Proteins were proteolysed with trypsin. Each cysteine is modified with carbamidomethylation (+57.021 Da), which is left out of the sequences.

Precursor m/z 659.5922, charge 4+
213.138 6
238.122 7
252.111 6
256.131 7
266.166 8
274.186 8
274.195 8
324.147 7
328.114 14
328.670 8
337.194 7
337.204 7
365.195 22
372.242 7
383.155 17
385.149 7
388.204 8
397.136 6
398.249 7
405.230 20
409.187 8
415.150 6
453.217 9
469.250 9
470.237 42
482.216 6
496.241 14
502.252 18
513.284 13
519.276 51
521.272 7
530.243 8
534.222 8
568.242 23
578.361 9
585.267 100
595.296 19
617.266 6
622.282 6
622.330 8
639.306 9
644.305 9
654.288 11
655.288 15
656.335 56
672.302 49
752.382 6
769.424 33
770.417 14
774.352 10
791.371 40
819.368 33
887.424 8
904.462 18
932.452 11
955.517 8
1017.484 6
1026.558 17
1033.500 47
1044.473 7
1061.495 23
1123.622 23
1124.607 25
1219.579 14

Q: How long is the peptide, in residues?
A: The peptide is 22 residues long.

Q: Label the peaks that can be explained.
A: {"y2 +VR": 274.186, "y3 +M": 405.230, "y4 +N": 519.276, "y5 +H": 656.335, "y5^2": 328.670, "y6 +L": 769.424, "y8 +SV": 955.517, "y9 +A": 1026.558, "y10 +P": 1123.622, "b4": 470.237, "b5 +D": 585.267, "b6 +S": 672.302, "b7 +F": 819.368, "b8 +L": 932.452, "b9 +E": 1061.495, "y3-NH3": 388.204, "y4-NH3": 502.252, "y5-NH3": 639.306, "b3-H2O": 337.204, "b4-NH3": 453.217, "b5-NH3": 568.242, "b6-H2O": 654.288, "b9-NH3": 1044.473, "a6": 644.305, "a7": 791.371, "a8": 904.462, "a9": 1033.500, "PAS-H2O internal": 238.122, "HN internal": 252.111, "PAS internal": 256.131, "WH internal": 324.147, "PDD internal": 328.114, "LHN internal": 365.195, "PDDS internal": 415.150}

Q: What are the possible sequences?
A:
  RTPDDSFLEWHKPASVLHNMVR 99%

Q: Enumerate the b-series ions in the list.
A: b4, b5, b6, b7, b8 and b9.